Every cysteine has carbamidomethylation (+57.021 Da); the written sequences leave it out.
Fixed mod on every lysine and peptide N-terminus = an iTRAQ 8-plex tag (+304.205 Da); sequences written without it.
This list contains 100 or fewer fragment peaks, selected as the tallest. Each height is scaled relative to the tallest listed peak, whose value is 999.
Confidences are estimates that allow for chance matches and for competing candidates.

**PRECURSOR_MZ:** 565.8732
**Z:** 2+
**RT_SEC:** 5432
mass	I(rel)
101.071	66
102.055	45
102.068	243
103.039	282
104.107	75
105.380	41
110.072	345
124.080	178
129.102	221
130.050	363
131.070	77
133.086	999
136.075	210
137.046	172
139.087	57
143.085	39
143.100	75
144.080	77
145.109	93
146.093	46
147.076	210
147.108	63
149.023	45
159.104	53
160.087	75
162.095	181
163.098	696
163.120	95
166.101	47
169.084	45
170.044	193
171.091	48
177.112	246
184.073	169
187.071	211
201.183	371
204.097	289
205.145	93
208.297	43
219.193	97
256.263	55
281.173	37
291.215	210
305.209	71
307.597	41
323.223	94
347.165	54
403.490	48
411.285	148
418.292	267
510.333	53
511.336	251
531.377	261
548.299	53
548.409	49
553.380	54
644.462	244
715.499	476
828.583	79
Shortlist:
1. LLLAIVGQ, secure, 99%
PTMs: only the fixed ones; Intensity explained: 27%; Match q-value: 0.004; Organism: Homo sapiens; Observed mass: 1129.732 Da; Residues whose order the peaks leave open: none
Annotation:
m/z 101.071: imm(Q)
m/z 130.050: y1-NH3
m/z 147.076: y1
m/z 187.071: y2-NH3
m/z 204.097: y2
m/z 305.209: intact tag
m/z 418.292: b1
m/z 531.377: b2
m/z 644.462: b3
m/z 715.499: b4
m/z 828.583: b5

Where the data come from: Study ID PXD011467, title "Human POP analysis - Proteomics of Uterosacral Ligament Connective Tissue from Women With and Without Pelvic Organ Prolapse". Taxon: Homo sapiens. Recorded for this sample: material: uterosacral ligament connective tissue. Proteins were proteolysed with trypsin. Which instrument? Q Exactive.